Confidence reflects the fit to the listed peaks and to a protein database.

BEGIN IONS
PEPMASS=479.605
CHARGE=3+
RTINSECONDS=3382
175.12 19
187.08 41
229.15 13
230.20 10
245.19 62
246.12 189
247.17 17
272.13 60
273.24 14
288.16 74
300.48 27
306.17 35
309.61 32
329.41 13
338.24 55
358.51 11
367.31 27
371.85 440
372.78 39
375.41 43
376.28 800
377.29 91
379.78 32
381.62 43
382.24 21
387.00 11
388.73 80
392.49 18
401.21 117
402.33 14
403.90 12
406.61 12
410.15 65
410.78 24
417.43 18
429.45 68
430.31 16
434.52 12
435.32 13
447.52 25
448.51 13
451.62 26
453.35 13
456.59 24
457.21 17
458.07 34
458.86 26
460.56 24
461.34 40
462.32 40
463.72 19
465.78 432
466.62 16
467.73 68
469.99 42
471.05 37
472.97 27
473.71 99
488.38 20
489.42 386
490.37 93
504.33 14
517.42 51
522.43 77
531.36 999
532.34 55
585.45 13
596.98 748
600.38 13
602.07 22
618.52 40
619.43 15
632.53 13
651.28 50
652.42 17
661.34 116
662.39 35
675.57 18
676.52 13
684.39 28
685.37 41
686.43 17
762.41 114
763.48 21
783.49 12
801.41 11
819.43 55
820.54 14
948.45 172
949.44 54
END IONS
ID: [TMT6plex]-QDMAC[Carbamidomethyl]LLK[TMT6plex] (confident)
Intensity explained: 47%
Backbone bonds with an ion: 3 of 7
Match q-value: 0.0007
Assignments: [(338.24, "b4++"), (376.28, "y1+"), (377.29, "y1+ isotope"), (465.78, "b6-H2O++"), (473.71, "precursor-H2O+++"), (489.42, "y2+"), (490.37, "y2+ isotope"), (531.36, "b7++"), (762.41, "y4+"), (763.48, "y4+ isotope"), (948.45, "b6+"), (949.44, "b6+ isotope")]

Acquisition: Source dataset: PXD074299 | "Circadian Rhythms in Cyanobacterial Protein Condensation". The specimen is from Synechococcus elongatus PCC 7942 = FACHB-805. The sample: strain: PCC 7942; time: dawn; extract: soluble supernatant fraction. Proteins were digested with trypsin. Fragmentation: CID; instrument: Orbitrap Fusion Lumos. Fragment tolerance: 0.5 m/z.